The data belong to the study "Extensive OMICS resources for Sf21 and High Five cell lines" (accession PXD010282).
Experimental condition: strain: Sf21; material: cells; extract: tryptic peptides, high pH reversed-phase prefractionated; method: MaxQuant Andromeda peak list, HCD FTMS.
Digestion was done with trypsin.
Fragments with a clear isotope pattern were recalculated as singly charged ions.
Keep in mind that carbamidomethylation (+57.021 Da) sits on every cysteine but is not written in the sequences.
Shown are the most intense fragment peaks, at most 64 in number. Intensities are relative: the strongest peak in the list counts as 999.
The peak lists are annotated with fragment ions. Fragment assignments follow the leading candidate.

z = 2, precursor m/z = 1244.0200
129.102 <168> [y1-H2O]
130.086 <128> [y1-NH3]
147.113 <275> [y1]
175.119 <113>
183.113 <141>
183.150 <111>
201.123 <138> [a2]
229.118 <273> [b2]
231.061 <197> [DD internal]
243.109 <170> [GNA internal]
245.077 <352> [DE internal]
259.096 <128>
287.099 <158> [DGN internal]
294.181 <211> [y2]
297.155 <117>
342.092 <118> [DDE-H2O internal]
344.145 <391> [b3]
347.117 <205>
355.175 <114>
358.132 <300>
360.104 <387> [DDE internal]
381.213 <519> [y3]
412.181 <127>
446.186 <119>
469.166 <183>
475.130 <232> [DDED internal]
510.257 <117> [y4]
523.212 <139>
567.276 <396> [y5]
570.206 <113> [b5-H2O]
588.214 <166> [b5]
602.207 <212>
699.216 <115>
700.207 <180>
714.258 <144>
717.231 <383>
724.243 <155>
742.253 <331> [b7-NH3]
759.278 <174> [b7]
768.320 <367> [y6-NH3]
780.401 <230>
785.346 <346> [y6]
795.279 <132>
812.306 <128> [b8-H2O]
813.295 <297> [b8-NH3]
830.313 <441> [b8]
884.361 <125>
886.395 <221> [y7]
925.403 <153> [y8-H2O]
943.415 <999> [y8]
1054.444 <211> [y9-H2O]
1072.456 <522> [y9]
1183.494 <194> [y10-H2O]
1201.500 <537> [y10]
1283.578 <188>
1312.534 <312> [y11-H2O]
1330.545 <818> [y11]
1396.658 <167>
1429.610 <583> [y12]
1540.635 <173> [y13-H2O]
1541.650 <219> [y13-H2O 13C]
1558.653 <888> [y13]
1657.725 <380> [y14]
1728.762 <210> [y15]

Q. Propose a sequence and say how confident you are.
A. IDDEDGNAVEVEEEGTW(diox)GESFK
Probability correct: 0.90

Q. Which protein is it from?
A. Glucosidase II subunit alpha (L8B8V1, Spodoptera frugiperda), residues 182 to 203; the same sequence is also encoded elsewhere (other genes: 1).

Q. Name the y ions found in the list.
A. y1, y2, y3, y4, y5, y6, y7, y8, y9, y10, y11, y12, y13, y14 and y15.